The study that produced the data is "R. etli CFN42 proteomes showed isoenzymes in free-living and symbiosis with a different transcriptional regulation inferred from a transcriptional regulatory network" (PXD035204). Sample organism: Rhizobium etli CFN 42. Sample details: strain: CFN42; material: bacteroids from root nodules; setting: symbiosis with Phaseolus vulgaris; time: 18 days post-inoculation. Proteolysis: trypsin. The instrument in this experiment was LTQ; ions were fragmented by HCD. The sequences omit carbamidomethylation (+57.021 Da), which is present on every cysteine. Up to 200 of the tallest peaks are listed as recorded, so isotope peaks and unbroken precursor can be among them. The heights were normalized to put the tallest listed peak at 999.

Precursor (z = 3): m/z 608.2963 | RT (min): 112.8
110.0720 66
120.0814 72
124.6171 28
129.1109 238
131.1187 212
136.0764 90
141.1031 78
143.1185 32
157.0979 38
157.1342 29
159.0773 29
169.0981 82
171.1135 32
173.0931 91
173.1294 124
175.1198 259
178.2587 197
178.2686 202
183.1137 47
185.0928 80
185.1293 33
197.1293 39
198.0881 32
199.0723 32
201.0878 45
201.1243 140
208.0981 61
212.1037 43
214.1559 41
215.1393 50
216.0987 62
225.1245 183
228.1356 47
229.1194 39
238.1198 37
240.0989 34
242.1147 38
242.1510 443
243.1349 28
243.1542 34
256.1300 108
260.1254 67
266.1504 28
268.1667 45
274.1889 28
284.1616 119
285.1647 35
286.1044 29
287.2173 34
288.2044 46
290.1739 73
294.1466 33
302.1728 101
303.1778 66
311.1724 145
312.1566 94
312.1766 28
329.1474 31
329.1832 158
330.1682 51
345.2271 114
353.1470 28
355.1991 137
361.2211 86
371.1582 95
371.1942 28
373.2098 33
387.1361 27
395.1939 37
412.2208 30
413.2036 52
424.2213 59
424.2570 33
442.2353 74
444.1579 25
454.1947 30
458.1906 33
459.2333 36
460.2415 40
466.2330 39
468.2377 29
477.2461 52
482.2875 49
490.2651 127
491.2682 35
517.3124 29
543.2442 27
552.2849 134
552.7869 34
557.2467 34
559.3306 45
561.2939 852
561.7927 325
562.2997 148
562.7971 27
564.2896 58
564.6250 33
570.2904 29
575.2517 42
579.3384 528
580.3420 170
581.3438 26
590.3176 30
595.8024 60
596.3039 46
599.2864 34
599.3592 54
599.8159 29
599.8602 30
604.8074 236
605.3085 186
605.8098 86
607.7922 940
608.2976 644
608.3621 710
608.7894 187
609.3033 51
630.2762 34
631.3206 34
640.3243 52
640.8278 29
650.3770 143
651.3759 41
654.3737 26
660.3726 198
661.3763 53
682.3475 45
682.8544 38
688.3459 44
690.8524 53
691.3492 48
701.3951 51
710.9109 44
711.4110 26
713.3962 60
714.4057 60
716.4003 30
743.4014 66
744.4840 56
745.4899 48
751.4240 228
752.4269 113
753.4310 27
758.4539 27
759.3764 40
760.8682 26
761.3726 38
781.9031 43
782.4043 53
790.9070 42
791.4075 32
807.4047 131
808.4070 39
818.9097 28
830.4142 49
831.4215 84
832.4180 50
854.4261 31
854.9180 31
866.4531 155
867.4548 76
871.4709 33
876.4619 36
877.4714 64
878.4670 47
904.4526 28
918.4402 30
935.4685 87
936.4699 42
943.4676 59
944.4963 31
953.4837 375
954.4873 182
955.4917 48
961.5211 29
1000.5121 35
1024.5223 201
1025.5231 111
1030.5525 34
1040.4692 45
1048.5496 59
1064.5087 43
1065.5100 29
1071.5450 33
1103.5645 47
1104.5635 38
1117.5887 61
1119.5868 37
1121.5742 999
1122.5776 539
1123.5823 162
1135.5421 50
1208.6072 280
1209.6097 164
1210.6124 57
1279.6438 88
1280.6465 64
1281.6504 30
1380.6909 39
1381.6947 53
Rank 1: ISEMGGLAEQM[Oxidation]VAESVR
Confidence: confident
Runners-up: none
Mods: oxidation on M11
Chemical formula: C74H127N21O28S2
Calculated monoisotopic mass: 1821.8601 Da
Precursor mass error: +3.8 ppm
Explained intensity: 23%
Bonds covered: 13 of 16
Protein match: Phosphate-specific transport system accessory protein PhoU (phoU, Q2KCV4)
Residues: 21-37
Measured neutral mass: 1821.867 Da
Interpreted peaks: 561.29 = y5, 608.30 = p+++, 242.15 = internal GLA, 175.12 = y1, 660.37 = y6, 562.30 = y5 isotope, 201.12 = b2, 807.40 = y7, 490.27 = y4, 173.13 = a2, 302.17 = a3, 312.16 = b3-H2O, 935.47 = y8, 361.22 = y3, 442.24 = internal LAEQ, 661.38 = y6 isotope, 330.17 = b3, 1135.54 = y10, 228.14 = internal GGL, 183.11 = b2-H2O, 688.35 = b7, 1064.51 = y9, 936.47 = y8 isotope, 575.25 = b6, 759.38 = b8, 808.41 = y7 isotope, 459.23 = y8-H2O++, 1000.51 = y9-CH4SO, 491.27 = y4 isotope, 243.15 = internal GLA isotope, 557.25 = b6-H2O, 1071.55 = y10-CH4SO, 871.47 = y8-CH4SO, 329.15 = internal AEQ, 918.44 = y8-NH3, 468.24 = y8++, 1065.51 = y9 isotope, 371.19 = internal GLAE, 274.19 = y2